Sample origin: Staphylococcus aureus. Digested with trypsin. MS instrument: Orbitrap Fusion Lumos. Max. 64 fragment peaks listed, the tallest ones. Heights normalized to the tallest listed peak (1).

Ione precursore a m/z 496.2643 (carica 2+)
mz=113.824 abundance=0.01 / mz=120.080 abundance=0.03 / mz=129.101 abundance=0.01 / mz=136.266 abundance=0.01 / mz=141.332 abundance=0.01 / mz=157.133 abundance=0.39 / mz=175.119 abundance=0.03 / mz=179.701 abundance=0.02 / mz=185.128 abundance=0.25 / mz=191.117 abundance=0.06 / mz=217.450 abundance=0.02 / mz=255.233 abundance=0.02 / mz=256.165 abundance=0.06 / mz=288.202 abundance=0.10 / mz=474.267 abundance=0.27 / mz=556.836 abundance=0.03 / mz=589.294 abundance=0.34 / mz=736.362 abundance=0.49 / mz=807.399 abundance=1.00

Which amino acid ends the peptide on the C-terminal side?
R = arginine.

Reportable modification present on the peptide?
No, nothing to report.

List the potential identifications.
  ALAFDGEIR - high, 99%

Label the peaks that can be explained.
y1 = 175.119, y2 = 288.202, y4 = 474.267, y5 = 589.294, y6 = 736.362, y7 = 807.399, b2 = 185.128, b3 = 256.165, a2 = 157.133, imm F = 120.080